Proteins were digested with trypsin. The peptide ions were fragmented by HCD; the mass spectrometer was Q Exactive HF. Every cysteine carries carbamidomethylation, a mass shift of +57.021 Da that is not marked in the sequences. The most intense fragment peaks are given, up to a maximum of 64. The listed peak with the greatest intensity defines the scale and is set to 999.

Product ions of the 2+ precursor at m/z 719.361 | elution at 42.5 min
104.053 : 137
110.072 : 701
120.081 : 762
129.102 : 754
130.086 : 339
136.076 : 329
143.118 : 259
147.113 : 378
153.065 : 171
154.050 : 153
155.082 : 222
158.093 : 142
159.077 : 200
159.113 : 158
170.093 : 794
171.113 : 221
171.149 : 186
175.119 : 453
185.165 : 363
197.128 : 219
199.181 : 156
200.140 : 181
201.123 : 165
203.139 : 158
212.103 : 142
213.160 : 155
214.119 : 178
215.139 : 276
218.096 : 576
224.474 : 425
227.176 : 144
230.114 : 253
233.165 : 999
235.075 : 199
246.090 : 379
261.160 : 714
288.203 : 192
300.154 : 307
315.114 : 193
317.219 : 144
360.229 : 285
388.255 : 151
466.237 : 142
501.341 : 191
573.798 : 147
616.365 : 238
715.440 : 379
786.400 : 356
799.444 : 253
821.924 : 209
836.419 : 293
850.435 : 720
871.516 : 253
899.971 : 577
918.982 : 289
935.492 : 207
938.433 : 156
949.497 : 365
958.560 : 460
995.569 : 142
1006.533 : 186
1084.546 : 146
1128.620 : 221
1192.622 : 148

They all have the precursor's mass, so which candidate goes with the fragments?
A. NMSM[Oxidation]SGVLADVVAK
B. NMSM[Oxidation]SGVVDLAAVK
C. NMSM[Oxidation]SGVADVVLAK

Candidate B. For the b and y ions, the match counts are 7 for A, 10 for B and 6 for C.

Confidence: 99%
Annotated peaks: 147.113 -> y1, 317.219 -> y3, 388.255 -> y4, 501.341 -> y5, 616.365 -> y6, 715.440 -> y7, 871.516 -> y9, 958.560 -> y10, 1192.622 -> y12, 246.090 -> b2, 129.102 -> y1-H2O, 130.086 -> y1-NH3, 1128.620 -> y12-CH4SO, 315.114 -> b3-H2O, 218.096 -> a2, 300.154 -> internal DLA, 104.053 -> immonium M